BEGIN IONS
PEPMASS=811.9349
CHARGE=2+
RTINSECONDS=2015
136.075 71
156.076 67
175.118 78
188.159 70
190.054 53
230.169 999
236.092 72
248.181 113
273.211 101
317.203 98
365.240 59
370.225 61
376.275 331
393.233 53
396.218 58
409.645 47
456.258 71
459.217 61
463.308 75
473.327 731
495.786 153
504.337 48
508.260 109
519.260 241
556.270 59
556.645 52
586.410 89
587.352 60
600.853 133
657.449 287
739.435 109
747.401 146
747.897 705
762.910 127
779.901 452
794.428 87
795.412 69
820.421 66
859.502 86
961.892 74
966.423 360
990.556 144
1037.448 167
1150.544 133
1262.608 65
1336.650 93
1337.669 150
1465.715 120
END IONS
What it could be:
* (+229.16)-SSDTGSSN(+0.98)ALPK(+229.16), probability 99%
Mods: a TMT 6/10/11-plex tag on the N-terminus, deamidation on N8 and a TMT 6/10/11-plex tag on K12
Elemental formula: C62[13C]8H117N15[15N]2O26
Monoisotopic mass: 1621.8565 Da
Mass error: -0.8 ppm
Intensity explained: 46%
Backbone bonds with an ion: 7 of 11
Protein: Swi5-dependent recombination DNA repair protein 1 homolog (Sfr1, Q8BP27)
Protein positions: 203-214
Taxon: Mus musculus
Measured neutral mass: 1621.855 Da
Identified fragments:
230.17,intact tag
473.33,y(2)
966.42,b(8)
376.28,y(1)
657.45,y(4)
519.26,b(3)
1037.45,b(9)
1150.54,b(10)
317.20,b(1)
586.41,y(3)
859.50,y(6)

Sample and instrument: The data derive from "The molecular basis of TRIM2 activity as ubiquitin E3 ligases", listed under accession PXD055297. Species listed for the study: Homo sapiens and Mus musculus. Sample details: method: TMT isobaric labelling, high pH reversed-phase fractionation, nanoLC-MS/MS DDA; fraction: fraction 7. The protein sample was treated with trypsin for digestion. Fragmentation was carried out by HCD.